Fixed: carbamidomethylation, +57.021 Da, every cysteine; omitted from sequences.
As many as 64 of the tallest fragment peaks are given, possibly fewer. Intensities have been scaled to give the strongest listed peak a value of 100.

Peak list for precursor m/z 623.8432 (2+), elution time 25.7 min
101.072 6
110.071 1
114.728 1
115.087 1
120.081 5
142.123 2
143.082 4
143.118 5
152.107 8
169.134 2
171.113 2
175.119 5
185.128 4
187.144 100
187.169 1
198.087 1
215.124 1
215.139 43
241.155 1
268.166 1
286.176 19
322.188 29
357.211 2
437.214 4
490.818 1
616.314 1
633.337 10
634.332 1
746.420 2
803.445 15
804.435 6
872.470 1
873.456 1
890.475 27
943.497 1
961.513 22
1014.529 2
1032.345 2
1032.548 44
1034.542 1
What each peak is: [(175.119, "y1"), (322.188, "y2"), (437.214, "y3"), (633.337, "y4"), (746.420, "y5"), (803.445, "y6"), (890.475, "y7"), (961.513, "y8"), (1032.548, "y9"), (215.139, "b2"), (286.176, "b3"), (357.211, "b4"), (616.314, "y4-17"), (872.470, "y7-18"), (943.497, "y8-18"), (1014.529, "y9-18"), (268.166, "b3-18"), (187.144, "a2"), (115.087, "internal AA-28"), (143.082, "internal AA"), (143.118, "internal GI-28"), (171.113, "internal GI"), (185.128, "internal LA"), (120.081, "immonium F")]
Peptide: TLAASGIK(+68.03)DFR
Certainty: 99%
PTMs: crotonylation on K8 | Elemental formula: C56H91N15O17 | Precursor mass error: +0.1 ppm | Bond coverage: 9 of 10 | From protein: Enoyl-[acyl-carrier-protein] reductase [NADH] FabI (fabI, P0AEK5) | Species: Escherichia coli | Observed mass: 1245.672 Da | Order not fixed by the main ion series: T1-L2

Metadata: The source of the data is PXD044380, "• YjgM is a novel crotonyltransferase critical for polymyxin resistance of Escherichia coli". Organism of origin: Escherichia coli. Sample details: material: whole-cell protein; genotype: wild type; extract: crotonyl-lysine peptide enrichment. Protease used: trypsin. Measured on Q Exactive (HCD).